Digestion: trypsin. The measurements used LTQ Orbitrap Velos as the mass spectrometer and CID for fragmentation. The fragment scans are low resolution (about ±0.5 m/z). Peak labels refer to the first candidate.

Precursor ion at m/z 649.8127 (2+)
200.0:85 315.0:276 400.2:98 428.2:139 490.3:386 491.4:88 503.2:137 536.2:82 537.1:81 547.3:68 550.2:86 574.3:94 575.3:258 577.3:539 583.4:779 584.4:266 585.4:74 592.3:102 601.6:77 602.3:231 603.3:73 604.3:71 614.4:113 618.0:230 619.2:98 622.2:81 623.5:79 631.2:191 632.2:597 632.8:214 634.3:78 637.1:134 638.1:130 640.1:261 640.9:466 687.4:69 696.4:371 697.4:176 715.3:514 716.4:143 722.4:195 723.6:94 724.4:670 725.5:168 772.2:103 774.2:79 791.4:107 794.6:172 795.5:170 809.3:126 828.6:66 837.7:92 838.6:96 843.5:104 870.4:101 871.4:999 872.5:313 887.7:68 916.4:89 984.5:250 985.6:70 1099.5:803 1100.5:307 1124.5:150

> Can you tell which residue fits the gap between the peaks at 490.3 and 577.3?
They sit 87.0 apart, and that matches serine (S) (residue mass 87.0).

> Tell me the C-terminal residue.
Arginine, i.e. R.

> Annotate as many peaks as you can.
[(490.3, "y(4)"), (577.3, "y(5) +S"), (724.4, "y(6) +M[Oxidation]"), (871.4, "y(7) +F"), (984.5, "y(8) +L"), (1099.5, "y(9) +D"), (550.2, "y(9)^2"), (614.4, "y(10)^2 +Q"), (200.0, "b(2) +AQ"), (315.0, "b(3) +D"), (428.2, "b(4) +L"), (575.3, "b(5) +F"), (722.4, "b(6) +M[Oxidation]"), (809.3, "b(7) +S"), (1124.5, "b(10) +PAF"), (791.4, "b(7)-H2O"), (400.2, "a(4)"), (547.3, "a(5)"), (640.9, "p-H2O^2"), (491.4, "y(4)+i"), (725.5, "y(6)+i"), (872.5, "y(7)+i"), (985.6, "y(8)+i"), (1100.5, "y(9)+i")]

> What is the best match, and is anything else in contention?
1. AQDLFM[Oxidation]SPAFR	0.99